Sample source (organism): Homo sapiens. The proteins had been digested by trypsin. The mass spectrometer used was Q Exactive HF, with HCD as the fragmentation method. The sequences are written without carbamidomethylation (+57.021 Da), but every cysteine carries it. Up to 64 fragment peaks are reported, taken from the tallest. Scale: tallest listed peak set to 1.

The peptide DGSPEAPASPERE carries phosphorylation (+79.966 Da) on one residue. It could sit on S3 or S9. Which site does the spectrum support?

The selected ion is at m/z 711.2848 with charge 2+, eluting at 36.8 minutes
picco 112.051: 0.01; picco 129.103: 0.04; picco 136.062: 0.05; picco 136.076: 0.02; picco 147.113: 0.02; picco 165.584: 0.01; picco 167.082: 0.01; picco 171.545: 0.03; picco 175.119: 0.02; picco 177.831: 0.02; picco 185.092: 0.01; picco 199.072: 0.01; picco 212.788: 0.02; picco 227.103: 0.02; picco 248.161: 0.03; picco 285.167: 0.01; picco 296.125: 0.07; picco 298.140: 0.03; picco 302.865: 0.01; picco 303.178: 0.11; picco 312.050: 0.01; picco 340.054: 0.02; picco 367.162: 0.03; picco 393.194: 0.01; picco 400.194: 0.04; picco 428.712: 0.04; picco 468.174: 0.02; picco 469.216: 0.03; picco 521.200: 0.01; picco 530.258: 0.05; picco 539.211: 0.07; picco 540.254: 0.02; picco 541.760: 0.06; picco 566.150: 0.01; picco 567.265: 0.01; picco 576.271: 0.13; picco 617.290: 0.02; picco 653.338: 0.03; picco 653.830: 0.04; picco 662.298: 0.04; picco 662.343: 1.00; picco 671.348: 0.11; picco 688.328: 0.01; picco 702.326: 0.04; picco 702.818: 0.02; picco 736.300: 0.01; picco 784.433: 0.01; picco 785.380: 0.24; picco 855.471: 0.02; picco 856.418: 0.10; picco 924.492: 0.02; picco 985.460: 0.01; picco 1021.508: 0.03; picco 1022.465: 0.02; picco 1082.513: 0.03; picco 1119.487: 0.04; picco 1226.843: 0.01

Supporting ion data: y10++ at 541.760, y7 at 785.380 and y8 at 856.418. Fit: S3, not S9. The peptide is DGS[+79.9663]PEAPASPERE, with the modification on S3.

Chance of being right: 99%
Fragment assignments:
  298.140 internal PEA
  340.054 b3
  393.194 y7++
  428.712 y8++
  468.174 b5-H3PO4
  530.258 y4
  539.211 b6-H3PO4
  541.760 y10++
  566.150 b5
  576.271 y11-H3PO4++
  617.290 y5
  662.298 precursor-H3PO4++
  688.328 y6
  785.380 y7
  856.418 y8
  985.460 y9
  1082.513 y10